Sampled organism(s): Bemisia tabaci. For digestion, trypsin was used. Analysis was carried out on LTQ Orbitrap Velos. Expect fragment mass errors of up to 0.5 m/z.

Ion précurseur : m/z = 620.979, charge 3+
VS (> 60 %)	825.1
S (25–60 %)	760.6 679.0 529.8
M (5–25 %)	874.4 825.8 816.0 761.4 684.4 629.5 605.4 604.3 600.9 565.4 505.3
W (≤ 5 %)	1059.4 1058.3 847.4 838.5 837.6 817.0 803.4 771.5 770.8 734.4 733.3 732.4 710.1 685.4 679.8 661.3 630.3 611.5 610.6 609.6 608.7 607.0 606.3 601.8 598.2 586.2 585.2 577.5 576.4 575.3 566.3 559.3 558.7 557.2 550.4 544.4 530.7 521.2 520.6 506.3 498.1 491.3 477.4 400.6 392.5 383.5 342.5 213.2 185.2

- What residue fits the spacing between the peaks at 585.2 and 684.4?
  For a gap of 99.2, the match is valine (V), with residue mass 99.1.

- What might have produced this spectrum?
  IVEYVGAAPNYVSDAHR
Confidence: high
Close rivals: none

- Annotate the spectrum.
  185.2 [a2+] | 213.2 [b2+] | 505.3 [b4+] | 506.3 [b4+ 13C] | 529.8 [y9++] | 565.4 [y10++] | 576.4 [a5+] | 585.2 [y5+] | 600.9 [y11++] | 604.3 [b5+] | 605.4 [b5+ 13C] | 629.5 [y12++] | 661.3 [b6+] | 679.0 [y13++] | 684.4 [y6+] | 685.4 [y6+ 13C] | 732.4 [b7+] | 760.6 [y14++] | 803.4 [b8+] | 816.0 [y15-H2O++] | 825.1 [y15++] | 874.4 [y16++]

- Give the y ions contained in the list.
  y5, y6, y9, y10, y11, y12, y13, y14, y15 and y16.